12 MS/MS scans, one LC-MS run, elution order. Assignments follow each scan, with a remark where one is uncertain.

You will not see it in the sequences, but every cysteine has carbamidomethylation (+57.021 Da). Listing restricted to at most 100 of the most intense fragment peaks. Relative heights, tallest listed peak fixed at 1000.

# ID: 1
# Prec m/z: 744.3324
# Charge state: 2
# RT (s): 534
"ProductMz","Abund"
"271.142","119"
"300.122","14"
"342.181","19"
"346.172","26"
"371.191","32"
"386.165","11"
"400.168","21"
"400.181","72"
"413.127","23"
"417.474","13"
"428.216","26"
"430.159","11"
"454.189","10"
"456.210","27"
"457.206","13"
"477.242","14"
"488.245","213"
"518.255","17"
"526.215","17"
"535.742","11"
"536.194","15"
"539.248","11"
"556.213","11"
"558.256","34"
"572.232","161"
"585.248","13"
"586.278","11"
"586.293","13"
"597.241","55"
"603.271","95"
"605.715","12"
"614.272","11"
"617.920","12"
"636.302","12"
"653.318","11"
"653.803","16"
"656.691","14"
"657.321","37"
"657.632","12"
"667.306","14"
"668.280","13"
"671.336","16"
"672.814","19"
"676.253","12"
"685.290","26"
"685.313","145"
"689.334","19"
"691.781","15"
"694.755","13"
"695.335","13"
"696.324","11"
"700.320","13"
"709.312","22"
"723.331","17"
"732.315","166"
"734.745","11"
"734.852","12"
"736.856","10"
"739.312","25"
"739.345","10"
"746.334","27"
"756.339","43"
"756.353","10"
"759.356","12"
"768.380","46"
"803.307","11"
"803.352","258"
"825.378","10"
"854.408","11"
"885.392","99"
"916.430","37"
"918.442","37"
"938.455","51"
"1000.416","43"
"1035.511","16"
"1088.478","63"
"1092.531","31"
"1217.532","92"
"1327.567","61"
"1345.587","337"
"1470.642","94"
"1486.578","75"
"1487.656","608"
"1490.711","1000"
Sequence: AAQEGDIAEDPSER, 99%
Monoisotopic mass: 1486.6536 Da; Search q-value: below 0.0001; Protein match: YD repeat protein (Amuc_1143, B2UR84); Measured neutral mass: 1486.650 Da; Stretches of unproven order: P11-R14
Identified fragments:
y4: 488.25
y5 +D: 603.27
y6 +E: 732.32
y7 +A: 803.35
y8 +I: 916.43
y10 +GD: 1088.48
y11 +E: 1217.53
y12 +Q: 1345.59
b3 +AAQ: 271.14
b4 +E: 400.18
b5 +G: 457.21
b6 +D: 572.23
b7 +I: 685.31
b8 +A: 756.35
b9 +E: 885.39
b10 +D: 1000.42
y10-H2O²⁺: 535.74
y12-H2O: 1327.57
b7-H2O: 667.31
b7-NH3: 668.28
b8-NH3: 739.31
a7: 657.32
precursor: 1487.66
int. AQEG: 386.17

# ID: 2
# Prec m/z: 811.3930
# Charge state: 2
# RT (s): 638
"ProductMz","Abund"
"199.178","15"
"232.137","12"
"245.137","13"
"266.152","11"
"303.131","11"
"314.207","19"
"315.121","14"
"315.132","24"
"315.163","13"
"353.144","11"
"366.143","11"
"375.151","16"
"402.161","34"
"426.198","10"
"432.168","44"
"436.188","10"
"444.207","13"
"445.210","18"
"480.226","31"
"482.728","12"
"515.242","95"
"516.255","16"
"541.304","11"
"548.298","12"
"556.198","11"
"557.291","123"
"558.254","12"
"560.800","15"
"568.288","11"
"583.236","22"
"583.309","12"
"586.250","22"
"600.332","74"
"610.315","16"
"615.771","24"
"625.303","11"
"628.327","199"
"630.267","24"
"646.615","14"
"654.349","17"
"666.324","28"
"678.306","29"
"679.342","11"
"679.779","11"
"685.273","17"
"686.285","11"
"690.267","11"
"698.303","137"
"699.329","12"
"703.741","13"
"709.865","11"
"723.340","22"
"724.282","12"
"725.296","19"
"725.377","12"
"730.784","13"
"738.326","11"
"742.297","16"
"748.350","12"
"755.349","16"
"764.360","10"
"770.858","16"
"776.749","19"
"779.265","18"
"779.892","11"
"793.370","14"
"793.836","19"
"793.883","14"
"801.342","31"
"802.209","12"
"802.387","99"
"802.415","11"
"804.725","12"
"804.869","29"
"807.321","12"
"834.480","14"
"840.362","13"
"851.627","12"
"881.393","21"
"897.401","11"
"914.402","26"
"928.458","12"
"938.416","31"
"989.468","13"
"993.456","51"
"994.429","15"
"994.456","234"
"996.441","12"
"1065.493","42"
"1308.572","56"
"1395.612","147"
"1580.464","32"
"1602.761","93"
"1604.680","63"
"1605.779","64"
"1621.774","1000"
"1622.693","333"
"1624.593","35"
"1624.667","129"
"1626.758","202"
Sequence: LISGGEAPSSGSVTM[Oxidation]GR, 99%
Monoisotopic mass: 1620.7777 Da; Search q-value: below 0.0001; Protein match: ABC transporter related (Amuc_1027, B2UQW8); Measured neutral mass: 1620.771 Da; Stretches of unproven order: G4-E6, S12-V13, T14-M15, G16-R17
Identified fragments:
y2 +GR: 232.14
y4 +TM[Oxidation]: 480.23
y6 +SV: 666.32
y7 +G: 723.34
y9 +SS: 897.40
y10 +P: 994.46
y11 +A: 1065.49
y14 +GGE: 1308.57
y15 +S: 1395.61
y15²⁺: 698.30
b3 +LIS: 314.21
b6 +GGE: 557.29
b7 +A: 628.33
b8 +P: 725.38
b7-H2O: 610.32
a2: 199.18
a7: 600.33
precursor-H2O²⁺: 802.39
precursor: 1621.77
int. ISGG: 315.16
int. PSSGSV: 515.24

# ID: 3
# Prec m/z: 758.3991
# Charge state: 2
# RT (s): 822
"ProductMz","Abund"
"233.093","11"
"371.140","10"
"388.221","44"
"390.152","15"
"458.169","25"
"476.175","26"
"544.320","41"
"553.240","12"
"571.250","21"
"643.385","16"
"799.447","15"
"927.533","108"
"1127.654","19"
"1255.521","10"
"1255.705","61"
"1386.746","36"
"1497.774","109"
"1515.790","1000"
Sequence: EMQSLGLNVRPGSK, 99%
Monoisotopic mass: 1514.7875 Da; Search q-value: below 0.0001; Protein match: DNA-directed RNA polymerase subunit beta (rpoB, B2UQY2); Measured neutral mass: 1514.784 Da; Stretches of unproven order: G6-N8, P11-K14
Identified fragments:
y4: 388.22
y5 +R: 544.32
y6 +V: 643.39
y9 +GLN: 927.53
y11 +SL: 1127.65
y12 +Q: 1255.71
y13 +M: 1386.75
b4: 476.18
b3-H2O: 371.14
b4-H2O: 458.17
b5-H2O: 571.25
a2: 233.09
precursor: 1515.79

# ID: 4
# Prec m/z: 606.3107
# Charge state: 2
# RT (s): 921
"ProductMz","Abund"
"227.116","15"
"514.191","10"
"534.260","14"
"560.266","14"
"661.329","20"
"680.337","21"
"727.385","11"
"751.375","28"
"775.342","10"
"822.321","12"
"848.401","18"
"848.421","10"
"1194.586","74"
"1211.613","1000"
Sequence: RDFLENYVR, 90%
Monoisotopic mass: 1210.6095 Da; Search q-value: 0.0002; Protein match: 3-deoxy-manno-octulosonate cytidylyltransferase (kdsB, B2ULW9); Measured neutral mass: 1210.607 Da; Stretches of unproven order: R1-L4, N6-R9
Identified fragments:
y5: 680.34
b5: 661.33
y4-NH3: 534.26
precursor: 1211.61

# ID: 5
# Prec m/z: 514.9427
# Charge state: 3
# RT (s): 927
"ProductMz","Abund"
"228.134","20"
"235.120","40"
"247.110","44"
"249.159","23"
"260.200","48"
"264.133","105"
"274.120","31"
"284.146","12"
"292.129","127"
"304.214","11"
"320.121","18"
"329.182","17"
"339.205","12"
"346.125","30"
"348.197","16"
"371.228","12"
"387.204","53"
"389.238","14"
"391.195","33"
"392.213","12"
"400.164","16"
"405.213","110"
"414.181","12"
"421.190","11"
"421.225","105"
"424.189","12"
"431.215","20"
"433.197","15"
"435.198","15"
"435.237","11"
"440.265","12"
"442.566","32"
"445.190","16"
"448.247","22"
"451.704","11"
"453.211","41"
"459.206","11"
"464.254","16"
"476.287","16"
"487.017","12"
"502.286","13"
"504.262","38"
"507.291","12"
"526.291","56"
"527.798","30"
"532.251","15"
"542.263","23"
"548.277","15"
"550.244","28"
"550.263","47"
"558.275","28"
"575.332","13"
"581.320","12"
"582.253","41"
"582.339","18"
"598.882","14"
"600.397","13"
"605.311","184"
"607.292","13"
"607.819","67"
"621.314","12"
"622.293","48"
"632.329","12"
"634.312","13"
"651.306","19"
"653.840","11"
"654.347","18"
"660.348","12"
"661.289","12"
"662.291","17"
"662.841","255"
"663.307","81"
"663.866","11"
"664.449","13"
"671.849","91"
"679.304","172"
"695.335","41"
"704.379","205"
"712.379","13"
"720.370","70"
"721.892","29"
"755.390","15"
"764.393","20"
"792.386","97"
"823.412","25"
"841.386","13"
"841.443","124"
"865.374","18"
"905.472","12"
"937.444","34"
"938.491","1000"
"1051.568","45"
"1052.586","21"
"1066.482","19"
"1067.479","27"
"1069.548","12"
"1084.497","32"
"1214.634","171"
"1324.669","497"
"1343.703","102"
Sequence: TVQYIPHVTDEIK, 99%
Monoisotopic mass: 1541.8090 Da; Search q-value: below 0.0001; Protein match: CTP synthase (pyrG, B2ULX0); Measured neutral mass: 1541.806 Da; Stretches of unproven order: T1-V2, I5-P6, I12-K13
Identified fragments:
y2 +IK: 260.20
y3 +E: 389.24
y4 +D: 504.26
y5 +T: 605.31
y6 +V: 704.38
y7 +H: 841.44
y7²⁺: 421.23
y9 +IP: 1051.57
y9²⁺: 526.29
y10 +Y: 1214.63
y10²⁺: 607.82
y11²⁺ +Q: 671.85
b3 +TVQ: 329.18
b8: 938.49
y3-H2O: 371.23
y11-H2O: 1324.67
y11-H2O²⁺: 662.84
y12-H2O²⁺: 712.38
int. VQ: 228.13
int. PH: 235.12
int. QY-CO: 264.13
int. QY: 292.13
int. TDE: 346.13
int. VQY: 391.20
int. QYI: 405.21
int. VTDE: 445.19
int. TDEI: 459.21
int. PHVTD: 550.26
int. PHVTDE: 679.30

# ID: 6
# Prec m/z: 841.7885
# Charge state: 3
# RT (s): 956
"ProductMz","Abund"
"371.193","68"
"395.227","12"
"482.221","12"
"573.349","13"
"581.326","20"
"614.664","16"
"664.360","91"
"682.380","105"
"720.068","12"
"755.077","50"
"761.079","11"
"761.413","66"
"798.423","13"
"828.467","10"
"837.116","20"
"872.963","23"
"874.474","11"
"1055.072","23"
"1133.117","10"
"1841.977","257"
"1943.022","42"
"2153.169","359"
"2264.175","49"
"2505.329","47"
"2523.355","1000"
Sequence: LEQPLTPPPHIVRPLTEEETAR, 60%
Measured neutral mass: 2522.344 Da
Identified fragments:
y15²⁺: 872.96
y16 +P: 1841.98
y17 +T: 1943.02
y19 +PL: 2153.17
y20³⁺ +Q: 761.08
b3 +LEQ: 371.19
b5 +PL: 581.33
b6 +T: 682.38
y20-NH3: 2264.18
b6-H2O: 664.36
b7-H2O: 761.41
precursor: 2523.36

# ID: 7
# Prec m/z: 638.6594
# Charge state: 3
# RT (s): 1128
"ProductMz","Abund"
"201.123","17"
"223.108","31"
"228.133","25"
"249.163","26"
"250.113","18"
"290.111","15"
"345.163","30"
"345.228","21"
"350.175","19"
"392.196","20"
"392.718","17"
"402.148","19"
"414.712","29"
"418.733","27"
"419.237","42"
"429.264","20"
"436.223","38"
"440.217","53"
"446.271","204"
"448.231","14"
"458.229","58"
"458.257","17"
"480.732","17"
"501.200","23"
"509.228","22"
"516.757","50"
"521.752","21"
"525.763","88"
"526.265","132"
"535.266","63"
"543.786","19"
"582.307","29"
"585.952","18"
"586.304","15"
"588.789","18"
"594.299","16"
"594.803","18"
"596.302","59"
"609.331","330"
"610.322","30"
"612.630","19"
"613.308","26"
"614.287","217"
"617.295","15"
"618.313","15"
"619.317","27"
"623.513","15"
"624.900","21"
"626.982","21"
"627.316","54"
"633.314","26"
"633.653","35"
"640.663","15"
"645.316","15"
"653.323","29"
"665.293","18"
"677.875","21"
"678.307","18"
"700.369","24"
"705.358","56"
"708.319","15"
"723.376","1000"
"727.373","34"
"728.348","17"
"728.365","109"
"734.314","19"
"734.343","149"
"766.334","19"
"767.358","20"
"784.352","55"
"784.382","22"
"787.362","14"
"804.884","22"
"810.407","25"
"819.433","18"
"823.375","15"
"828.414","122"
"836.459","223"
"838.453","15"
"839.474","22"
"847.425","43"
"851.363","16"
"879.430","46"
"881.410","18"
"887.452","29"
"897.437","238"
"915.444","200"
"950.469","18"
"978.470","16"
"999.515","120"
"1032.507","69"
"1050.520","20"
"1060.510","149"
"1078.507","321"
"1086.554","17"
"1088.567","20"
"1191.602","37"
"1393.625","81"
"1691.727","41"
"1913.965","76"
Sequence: IDRNDLTSYINYTGLR, 99%
Monoisotopic mass: 1912.9643 Da; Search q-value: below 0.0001; Protein match: Glycoside hydrolase family 31 (Amuc_1008, B2UQU9); Measured neutral mass: 1912.956 Da; Stretches of unproven order: I1-D5, G14-R16
Identified fragments:
y3 +GLR: 345.23
y4 +T: 446.27
y5 +Y: 609.33
y6 +N: 723.38
y7 +I: 836.46
y7²⁺: 418.73
y8 +Y: 999.52
y9 +S: 1086.55
y9²⁺: 543.79
y10²⁺ +T: 594.30
b5: 614.29
b6 +L: 727.37
b7 +T: 828.41
b7²⁺: 414.71
b8 +S: 915.44
b8²⁺: 458.23
b9 +Y: 1078.51
b10 +I: 1191.60
b10²⁺: 596.30
b11²⁺ +N: 653.32
y6-H2O: 705.36
y7-NH3: 819.43
y9-NH3²⁺: 535.27
b7-H2O: 810.41
b8-H2O: 897.44
b9-H2O: 1060.51
b14-H2O²⁺: 804.88
a2: 201.12
a8: 887.45
a9: 1050.52
precursor: 1913.97
int. IN: 228.13
int. DRND: 501.20
y10²⁺ iso1: 594.80

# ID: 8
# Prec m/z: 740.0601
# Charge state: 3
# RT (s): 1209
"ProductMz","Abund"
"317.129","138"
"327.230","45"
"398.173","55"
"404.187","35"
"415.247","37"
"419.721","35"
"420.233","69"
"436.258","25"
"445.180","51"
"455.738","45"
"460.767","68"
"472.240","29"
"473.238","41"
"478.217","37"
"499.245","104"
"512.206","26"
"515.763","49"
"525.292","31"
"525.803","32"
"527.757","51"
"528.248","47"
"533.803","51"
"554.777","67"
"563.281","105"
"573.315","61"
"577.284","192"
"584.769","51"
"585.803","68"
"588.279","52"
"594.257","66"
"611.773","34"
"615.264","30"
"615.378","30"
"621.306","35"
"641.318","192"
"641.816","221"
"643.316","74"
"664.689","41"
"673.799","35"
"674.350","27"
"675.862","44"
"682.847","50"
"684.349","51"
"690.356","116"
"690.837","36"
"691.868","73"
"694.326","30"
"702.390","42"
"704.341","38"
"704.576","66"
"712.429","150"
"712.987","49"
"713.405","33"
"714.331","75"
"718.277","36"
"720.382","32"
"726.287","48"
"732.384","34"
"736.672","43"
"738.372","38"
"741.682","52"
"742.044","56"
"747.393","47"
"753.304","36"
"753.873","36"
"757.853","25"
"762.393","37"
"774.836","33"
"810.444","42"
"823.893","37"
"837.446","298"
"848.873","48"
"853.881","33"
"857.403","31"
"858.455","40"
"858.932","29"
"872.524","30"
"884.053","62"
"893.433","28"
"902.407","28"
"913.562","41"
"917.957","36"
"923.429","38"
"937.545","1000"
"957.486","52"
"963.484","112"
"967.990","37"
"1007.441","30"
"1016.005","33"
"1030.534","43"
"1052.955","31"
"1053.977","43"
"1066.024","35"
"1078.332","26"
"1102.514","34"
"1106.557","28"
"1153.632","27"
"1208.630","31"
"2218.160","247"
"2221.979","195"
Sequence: EHGSTLLVCGVQPQPLDVIR, 99%
Monoisotopic mass: 2217.1576 Da; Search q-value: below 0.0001; Protein match: Sulfate transporter (Amuc_0840, B2UQD8); Measured neutral mass: 2217.158 Da; Stretches of unproven order: E1-T5, P13-Q14, D17-R20
Identified fragments:
y5: 615.38
y6 +P: 712.43
y8 +PQ: 937.55
b5: 512.21
b7 +LL: 738.37
b8 +V: 837.45
b9²⁺ +C: 499.25
b10²⁺ +G: 527.76
b11²⁺ +V: 577.28
b12²⁺ +Q: 641.32
b14²⁺ +PQ: 753.87
b16²⁺ +PL: 858.93
y8-NH3²⁺: 460.77
y12-NH3²⁺: 682.85
y13-NH3²⁺: 732.38
b7-H2O: 720.38
b18-NH3²⁺: 957.49
precursor: 2218.16
int. VCG: 317.13
b12²⁺ iso1: 641.82

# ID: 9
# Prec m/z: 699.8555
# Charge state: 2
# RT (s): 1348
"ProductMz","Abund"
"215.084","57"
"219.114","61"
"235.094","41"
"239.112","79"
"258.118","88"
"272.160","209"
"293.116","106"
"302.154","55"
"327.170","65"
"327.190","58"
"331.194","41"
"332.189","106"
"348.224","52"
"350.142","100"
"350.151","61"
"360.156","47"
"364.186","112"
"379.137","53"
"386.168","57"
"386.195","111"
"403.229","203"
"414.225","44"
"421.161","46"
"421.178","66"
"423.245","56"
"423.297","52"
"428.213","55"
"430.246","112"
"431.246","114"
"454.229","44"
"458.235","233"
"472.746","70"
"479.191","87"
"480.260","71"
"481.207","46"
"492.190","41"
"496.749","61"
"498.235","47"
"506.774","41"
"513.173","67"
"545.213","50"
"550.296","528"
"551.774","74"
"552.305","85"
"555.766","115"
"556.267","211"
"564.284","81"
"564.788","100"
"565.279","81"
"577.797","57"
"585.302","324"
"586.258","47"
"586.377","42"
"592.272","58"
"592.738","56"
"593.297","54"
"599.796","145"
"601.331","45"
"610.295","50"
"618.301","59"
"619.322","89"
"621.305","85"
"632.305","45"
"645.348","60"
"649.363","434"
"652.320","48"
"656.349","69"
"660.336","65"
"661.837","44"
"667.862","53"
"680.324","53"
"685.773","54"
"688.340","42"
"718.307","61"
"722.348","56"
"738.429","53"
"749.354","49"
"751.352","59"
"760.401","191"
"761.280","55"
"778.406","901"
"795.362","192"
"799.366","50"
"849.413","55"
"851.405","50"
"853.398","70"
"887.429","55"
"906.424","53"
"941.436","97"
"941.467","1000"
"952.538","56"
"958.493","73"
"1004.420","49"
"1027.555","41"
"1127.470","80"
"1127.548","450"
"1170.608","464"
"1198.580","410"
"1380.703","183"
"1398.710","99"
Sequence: SIAWYEVFAGQK, 99%
Monoisotopic mass: 1397.6980 Da; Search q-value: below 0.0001; Protein match: Isocitrate dehydrogenase [NADP] (Amuc_1880, B2UN83); Measured neutral mass: 1397.696 Da; Stretches of unproven order: S1-I2, G10-K12
Identified fragments:
y3 +GQK: 332.19
y4 +A: 403.23
y5 +F: 550.30
y6 +V: 649.36
y7 +E: 778.41
y8 +Y: 941.47
y9 +W: 1127.55
y9²⁺: 564.28
y10 +A: 1198.58
y10²⁺: 599.80
b3 +SIA: 272.16
b4 +W: 458.24
b5 +Y: 621.31
b7 +EV: 849.41
y7-H2O: 760.40
y9-NH3²⁺: 555.77
a4: 430.25
int. FA: 219.11
int. WY: 350.15
int. WYE: 479.19
y9²⁺ iso1: 564.79

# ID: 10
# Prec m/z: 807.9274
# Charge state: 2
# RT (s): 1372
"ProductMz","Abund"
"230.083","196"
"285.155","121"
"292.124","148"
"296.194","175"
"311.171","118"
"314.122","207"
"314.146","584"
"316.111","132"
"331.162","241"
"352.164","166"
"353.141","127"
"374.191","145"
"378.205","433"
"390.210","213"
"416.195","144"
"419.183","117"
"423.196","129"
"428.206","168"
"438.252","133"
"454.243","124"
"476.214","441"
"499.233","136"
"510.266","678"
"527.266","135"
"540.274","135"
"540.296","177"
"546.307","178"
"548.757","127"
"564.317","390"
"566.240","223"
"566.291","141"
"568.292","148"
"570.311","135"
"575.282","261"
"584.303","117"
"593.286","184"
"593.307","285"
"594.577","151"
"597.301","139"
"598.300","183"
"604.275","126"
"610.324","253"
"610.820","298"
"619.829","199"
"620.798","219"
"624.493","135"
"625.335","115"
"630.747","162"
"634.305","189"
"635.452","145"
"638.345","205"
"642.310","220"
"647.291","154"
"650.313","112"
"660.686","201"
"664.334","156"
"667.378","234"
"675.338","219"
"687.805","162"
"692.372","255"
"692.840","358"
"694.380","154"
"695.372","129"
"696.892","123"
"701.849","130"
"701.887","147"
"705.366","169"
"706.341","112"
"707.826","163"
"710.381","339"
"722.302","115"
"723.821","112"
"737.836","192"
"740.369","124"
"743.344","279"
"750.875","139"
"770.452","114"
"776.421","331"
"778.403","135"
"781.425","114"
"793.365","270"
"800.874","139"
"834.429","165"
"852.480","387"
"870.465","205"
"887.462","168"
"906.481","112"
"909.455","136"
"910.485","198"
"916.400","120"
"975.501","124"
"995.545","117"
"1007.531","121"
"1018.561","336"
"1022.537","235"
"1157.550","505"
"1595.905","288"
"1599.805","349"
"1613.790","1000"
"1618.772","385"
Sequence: AQNPVSIAQLGSAM[Oxidation]VL, 55%; else QANPVSIAQLGSAM[Oxidation]VL, 20%
Measured neutral mass: 1613.840 Da
Identified fragments, assuming the first:
y3 +M[Oxidation]VL: 378.21
y6 +GSA: 593.29
y8 +QL: 834.43
y10 +IA: 1018.56
b3 +AQN: 314.15
b5 +PV: 510.27
b6 +S: 597.30
b7 +I: 710.38
b8 +A: 781.43
y6-H2O: 575.28
y9-H2O: 887.46
b7-H2O: 692.37

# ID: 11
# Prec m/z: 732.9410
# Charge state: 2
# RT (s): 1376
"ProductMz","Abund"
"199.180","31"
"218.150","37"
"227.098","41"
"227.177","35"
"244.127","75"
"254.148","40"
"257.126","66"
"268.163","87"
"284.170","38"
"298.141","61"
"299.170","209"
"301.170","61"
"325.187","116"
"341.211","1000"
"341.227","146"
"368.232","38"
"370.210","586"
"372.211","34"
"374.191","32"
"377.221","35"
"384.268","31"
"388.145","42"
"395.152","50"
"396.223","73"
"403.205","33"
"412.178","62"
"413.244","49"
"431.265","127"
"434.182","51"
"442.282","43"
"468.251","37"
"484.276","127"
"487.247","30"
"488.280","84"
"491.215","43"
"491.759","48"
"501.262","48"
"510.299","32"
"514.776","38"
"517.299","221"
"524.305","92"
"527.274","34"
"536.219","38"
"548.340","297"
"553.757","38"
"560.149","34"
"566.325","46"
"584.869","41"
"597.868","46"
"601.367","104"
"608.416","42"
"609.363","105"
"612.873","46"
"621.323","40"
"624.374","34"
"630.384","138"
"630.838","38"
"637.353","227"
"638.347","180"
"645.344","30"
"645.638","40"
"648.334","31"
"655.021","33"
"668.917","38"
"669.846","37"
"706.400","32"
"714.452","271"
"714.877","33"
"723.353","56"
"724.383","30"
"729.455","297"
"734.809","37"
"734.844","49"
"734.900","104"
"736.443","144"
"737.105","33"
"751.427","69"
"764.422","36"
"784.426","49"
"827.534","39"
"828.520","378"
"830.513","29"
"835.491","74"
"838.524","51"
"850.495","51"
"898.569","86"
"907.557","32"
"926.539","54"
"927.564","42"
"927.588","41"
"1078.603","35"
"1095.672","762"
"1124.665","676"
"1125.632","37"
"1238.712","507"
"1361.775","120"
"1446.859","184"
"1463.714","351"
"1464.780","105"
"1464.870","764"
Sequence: AGLGAPAVVVIGDVVK, 99%
Monoisotopic mass: 1463.8712 Da; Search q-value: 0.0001; Protein match: uroporphyrinogen-III C-methyltransferase (Amuc_0896, B2UQJ4); Measured neutral mass: 1463.867 Da; Stretches of unproven order: A1-G2, L3-G4, P6-A7, G12-K16
Identified fragments:
y5: 517.30
y6 +I: 630.38
y7 +V: 729.46
y8 +V: 828.52
y9 +V: 927.59
y11 +PA: 1095.67
y11²⁺: 548.34
y14²⁺ +LGA: 668.92
b4: 299.17
b5 +A: 370.21
b9: 736.44
b10 +V: 835.49

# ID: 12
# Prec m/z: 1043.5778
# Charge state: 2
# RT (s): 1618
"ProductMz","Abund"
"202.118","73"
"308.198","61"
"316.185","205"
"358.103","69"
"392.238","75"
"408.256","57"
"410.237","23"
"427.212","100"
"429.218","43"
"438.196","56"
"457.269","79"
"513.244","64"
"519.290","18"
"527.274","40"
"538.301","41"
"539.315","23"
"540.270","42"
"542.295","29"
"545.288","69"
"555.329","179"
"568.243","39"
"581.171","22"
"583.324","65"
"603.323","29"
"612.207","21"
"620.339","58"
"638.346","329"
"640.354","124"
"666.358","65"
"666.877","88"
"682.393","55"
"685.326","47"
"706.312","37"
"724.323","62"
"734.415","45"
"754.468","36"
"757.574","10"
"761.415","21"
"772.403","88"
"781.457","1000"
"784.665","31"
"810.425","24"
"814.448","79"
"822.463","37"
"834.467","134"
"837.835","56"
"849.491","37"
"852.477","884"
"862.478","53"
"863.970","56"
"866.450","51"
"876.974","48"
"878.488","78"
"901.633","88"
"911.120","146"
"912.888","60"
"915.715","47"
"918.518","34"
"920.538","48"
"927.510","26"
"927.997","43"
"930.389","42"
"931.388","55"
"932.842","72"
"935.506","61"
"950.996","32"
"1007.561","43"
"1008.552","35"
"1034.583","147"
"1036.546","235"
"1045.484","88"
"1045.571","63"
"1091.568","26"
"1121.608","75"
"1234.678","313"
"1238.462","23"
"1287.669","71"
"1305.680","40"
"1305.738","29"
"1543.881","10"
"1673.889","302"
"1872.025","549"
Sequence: ELGLSAPILRQLENLEYK, 60%
Measured neutral mass: 2085.141 Da
Identified fragments:
y5: 666.36
y8 +QLE: 1036.55
y10 +LR: 1305.74
b8: 781.46
precursor-H2O²⁺: 1034.58

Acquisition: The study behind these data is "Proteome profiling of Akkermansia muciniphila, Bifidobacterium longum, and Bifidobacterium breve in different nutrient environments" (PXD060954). Taxon: Akkermansia muciniphila ATCC BAA-835. The study asks how glycans shape growth and protein expression of Akkermansia muciniphila, Bifidobacterium breve and Bifidobacterium longum in monoculture and pairwise co-culture. Cultures were grown anaerobically for 24 h in BHI base medium alone or with glucose + N-acetylglucosamine, mucin or arabinoxylan, with three biological replicates each, and analysed by label-free proteomics. Recorded for this sample: strain: ATCC BAA-835; treatment: monoculture; medium: BHI base medium; material: cell pellet; time: 24 h. Protease for the digest: trypsin. Acquired on timsTOF Pro.